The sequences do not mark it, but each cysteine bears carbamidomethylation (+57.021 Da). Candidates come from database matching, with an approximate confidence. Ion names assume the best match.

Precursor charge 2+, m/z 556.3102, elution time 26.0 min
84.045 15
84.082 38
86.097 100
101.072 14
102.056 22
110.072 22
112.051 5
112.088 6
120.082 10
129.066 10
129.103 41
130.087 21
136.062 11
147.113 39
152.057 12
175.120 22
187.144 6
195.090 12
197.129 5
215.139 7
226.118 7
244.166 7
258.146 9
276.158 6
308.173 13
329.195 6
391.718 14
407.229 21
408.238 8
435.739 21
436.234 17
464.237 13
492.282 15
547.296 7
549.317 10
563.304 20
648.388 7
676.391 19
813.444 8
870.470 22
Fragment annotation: [(84.045, "imm E-H2O"), (84.082, "imm K-NH3"), (86.097, "imm L/I"), (101.072, "a2+"), (102.056, "imm E"), (110.072, "imm H"), (129.066, "b2+"), (129.103, "y1-H2O+"), (130.087, "y1-NH3+"), (147.113, "y1+"), (195.090, "int GH"), (258.146, "y2-H2O+"), (276.158, "y2+"), (308.173, "int IGH"), (407.229, "y7++"), (408.238, "a5+"), (435.739, "y8++"), (436.234, "b5+"), (464.237, "y4+"), (492.282, "y9++"), (549.317, "b6+"), (563.304, "y5+"), (648.388, "b7+"), (676.391, "y6+"), (813.444, "y7+"), (870.470, "y8+")]
Proposed peptide: GAIGHIVSTEK
Certainty: 99%
Other contenders: nothing close
PTMs: none
Chemical formula: C48H82N14O16
Explained intensity: 81%
Bond coverage: 8 of 10
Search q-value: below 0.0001
Protein: WD repeat- and FYVE domain-containing protein 4 (WDFY4, Q6ZS81)
Residues: 2875-2885
Measured neutral mass: 1110.606 Da

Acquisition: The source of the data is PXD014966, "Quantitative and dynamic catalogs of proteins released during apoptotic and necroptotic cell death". The biological material was derived from Homo sapiens. Sample conditions: treatment: vehicle (DMSO); time: 7 h; method: label-free. Protease used: trypsin. Fragment ions were generated by HCD.